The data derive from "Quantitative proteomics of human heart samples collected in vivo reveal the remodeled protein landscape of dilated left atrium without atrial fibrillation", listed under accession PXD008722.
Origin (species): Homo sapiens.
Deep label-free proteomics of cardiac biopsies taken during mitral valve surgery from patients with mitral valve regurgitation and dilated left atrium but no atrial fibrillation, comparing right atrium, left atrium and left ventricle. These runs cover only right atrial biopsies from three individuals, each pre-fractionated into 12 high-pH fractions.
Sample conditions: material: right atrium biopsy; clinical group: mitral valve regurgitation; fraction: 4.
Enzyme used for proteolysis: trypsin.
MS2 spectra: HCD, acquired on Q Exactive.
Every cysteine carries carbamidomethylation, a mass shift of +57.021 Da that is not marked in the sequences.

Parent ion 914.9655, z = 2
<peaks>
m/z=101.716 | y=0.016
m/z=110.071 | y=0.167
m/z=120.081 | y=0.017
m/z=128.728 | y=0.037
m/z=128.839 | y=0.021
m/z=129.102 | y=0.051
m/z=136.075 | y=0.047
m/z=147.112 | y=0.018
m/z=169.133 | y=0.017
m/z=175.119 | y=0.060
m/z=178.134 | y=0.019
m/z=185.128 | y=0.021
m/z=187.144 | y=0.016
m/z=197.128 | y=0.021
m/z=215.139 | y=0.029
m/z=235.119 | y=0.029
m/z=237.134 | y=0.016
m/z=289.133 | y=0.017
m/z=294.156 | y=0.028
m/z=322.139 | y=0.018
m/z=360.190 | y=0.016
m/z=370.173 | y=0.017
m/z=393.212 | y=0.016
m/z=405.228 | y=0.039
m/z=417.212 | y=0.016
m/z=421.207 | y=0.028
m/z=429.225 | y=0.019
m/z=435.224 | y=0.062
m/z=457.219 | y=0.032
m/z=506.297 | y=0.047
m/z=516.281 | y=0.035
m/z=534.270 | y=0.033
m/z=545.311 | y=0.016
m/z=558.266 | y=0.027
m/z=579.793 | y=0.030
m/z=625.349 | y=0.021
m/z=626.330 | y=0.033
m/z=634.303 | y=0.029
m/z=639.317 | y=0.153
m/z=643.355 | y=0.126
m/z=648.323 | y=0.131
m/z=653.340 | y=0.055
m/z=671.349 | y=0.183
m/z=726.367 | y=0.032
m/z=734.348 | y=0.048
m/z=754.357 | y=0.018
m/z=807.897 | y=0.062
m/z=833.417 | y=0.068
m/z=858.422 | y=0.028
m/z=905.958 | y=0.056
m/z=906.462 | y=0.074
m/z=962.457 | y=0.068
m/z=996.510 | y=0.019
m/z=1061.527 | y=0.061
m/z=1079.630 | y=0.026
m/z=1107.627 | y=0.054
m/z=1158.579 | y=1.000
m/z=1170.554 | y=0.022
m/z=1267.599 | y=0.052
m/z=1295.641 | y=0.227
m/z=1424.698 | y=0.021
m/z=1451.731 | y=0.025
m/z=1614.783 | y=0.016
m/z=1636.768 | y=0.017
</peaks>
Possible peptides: {"LTYGVHPVEVAEEVMR": "99%"}
Mods: none; Calculated monoisotopic mass: 1827.9189 Da; Intensity explained: 70%; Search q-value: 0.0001; Protein: Dehydrogenase/reductase SDR family member 7C (DHRS7C, A6NNS2); Neutral mass: 1827.916 Da
Explained peaks:
mz,ion
110.071,H immonium
136.075,Y immonium
175.119,y1
187.144,a2
197.128,b2-H2O
215.139,b2
235.119,internal HP
237.134,internal VH
289.133,y2-NH3
294.156,internal GVH
322.139,internal TYG
360.190,b3-H2O
405.228,y3
417.212,b4-H2O
421.207,internal TYGV
435.224,b4
457.219,internal YGVH
516.281,b5-H2O
534.270,y4
579.793,y10^2+
643.355,a6
653.340,b6-H2O
671.349,b6
726.367,y13^2+
734.348,y6
807.897,y14^2+
833.417,y7
858.422,y15^2+
905.958,prec-H2O^2+
906.462,prec-H2O^2+ M+1
962.457,y8
996.510,b9
1061.527,y9
1158.579,y10
1424.698,b13
1451.731,y13
1614.783,y14